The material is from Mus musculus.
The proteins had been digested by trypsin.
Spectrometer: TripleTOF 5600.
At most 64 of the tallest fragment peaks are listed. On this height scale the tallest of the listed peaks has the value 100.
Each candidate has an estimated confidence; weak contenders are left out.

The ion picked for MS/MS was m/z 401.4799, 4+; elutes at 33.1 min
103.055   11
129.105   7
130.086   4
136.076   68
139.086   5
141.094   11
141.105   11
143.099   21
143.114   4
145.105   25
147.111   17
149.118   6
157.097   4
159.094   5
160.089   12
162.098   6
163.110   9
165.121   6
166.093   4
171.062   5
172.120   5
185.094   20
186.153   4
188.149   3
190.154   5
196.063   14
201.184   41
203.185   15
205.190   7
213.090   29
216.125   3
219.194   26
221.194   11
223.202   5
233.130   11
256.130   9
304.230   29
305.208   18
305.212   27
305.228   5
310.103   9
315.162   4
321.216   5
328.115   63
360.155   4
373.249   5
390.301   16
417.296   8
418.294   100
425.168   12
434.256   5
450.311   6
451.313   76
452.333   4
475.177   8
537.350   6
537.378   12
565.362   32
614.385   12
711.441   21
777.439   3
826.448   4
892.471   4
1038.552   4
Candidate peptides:
1. [+304.2054]-LFPDDPYK[+304.2054], probability 0.99
Chemical formula: C62[13C]14H115N15[15N]2O20; Calculated monoisotopic mass: 1601.8915 Da; Mass error: -0.6 ppm; Matched intensity: 49%; Cleavages seen: 6 of 7; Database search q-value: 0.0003; Protein: Glutathione S-transferase omega-1 (Gsto1, O09131); Residues: 102-109; Measured neutral mass: 1601.890 Da
Peak identities: b1 = 418.294, y1 = 451.313, imm. Y = 136.076, internal PDD = 328.115, b2 = 565.362, cleaved tag = 305.212, y3 = 711.441, a1 = 390.301, a2 = 537.378, internal PDDP = 425.168, y2 = 614.385, internal FPDD = 475.177, y4 = 826.448, internal FPD = 360.155, b5 = 892.471, y6 = 1038.552, b4 = 777.439